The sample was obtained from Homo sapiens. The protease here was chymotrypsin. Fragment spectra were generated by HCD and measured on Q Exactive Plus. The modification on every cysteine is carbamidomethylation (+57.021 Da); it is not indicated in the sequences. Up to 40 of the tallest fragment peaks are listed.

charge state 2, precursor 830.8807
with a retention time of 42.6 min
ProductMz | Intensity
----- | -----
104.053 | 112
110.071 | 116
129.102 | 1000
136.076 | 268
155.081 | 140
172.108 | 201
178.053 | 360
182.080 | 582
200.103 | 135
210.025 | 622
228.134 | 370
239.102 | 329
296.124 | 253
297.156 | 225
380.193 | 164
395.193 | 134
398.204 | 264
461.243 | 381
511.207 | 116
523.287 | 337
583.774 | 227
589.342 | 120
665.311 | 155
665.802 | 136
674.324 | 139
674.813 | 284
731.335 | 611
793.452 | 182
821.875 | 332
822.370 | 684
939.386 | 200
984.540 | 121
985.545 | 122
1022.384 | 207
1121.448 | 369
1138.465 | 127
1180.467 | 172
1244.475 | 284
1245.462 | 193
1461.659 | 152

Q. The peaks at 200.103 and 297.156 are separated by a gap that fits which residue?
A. Observed 97.053, residue mass 97.053, matched to proline (P).

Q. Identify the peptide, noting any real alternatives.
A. QAPACHENMVKVGGY
Est. probability: 0.99

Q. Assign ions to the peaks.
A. 182.080 y1; 239.102 y2; 296.124 y3; 395.193 y4; 523.287 y5; 1461.659 y13; 731.335 y13++; 200.103 b2; 297.156 b3; 1138.465 b10; 1022.384 b9-NH3; 1121.448 b10-NH3; 674.324 b12-H2O++; 674.813 b12-NH3++; 172.108 a2; 821.875 precursor-H2O++; 822.370 precursor-NH3++; 104.053 imm(M); 110.071 imm(H); 136.076 imm(Y)

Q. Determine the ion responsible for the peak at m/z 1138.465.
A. The signal at m/z 1138.465 corresponds to b10, namely the first 10 residues (QAPACHENMV), charge 1+.

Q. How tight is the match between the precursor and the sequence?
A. That is an error of -1.7 ppm, since the calculated m/z is 830.8821.

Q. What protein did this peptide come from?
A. AP-2 complex subunit alpha-1 (AP2A1, O95782), residues 488 to 502.

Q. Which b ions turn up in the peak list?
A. b2, b3 and b10.